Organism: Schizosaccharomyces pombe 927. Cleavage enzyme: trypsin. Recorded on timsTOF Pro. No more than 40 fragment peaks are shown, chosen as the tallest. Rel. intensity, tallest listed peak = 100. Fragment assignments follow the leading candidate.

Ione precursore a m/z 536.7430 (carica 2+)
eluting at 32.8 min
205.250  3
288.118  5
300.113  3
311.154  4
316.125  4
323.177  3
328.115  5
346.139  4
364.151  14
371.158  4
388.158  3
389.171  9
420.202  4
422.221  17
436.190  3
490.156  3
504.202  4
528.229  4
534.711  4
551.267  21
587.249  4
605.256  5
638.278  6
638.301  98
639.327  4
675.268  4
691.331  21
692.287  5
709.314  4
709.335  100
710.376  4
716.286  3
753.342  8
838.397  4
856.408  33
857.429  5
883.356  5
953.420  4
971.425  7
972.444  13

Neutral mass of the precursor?
Take the m/z, subtract 1.00728, multiply what remains by 2, and you get 1071.471 Da.

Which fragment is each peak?
y7: 709.335
y6: 638.301
y8: 856.408
y5: 551.267
y7-H2O: 691.331
y4: 422.221
b3: 364.151
y9: 971.425
int. ASE: 288.118
precursor-NH3²⁺: 528.229
y9-H2O: 953.420
b5-H2O: 504.202
b3-H2O: 346.139
y8-H2O: 838.397

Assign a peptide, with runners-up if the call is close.
TDFASETSSK
Conf.: secure, 99%
Alternatives: none found

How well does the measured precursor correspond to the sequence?
The calculated value is m/z 536.7433, and the resulting error is -0.5 ppm.

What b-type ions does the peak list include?
b3.

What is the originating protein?
Glycerol-3-phosphate dehydrogenase, mitochondrial (gut2, O14400), residues 99 to 108.

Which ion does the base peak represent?
The ion y7 gives the peak at m/z 709.335; it corresponds to the last 7 residues (ASETSSK), charge 1+.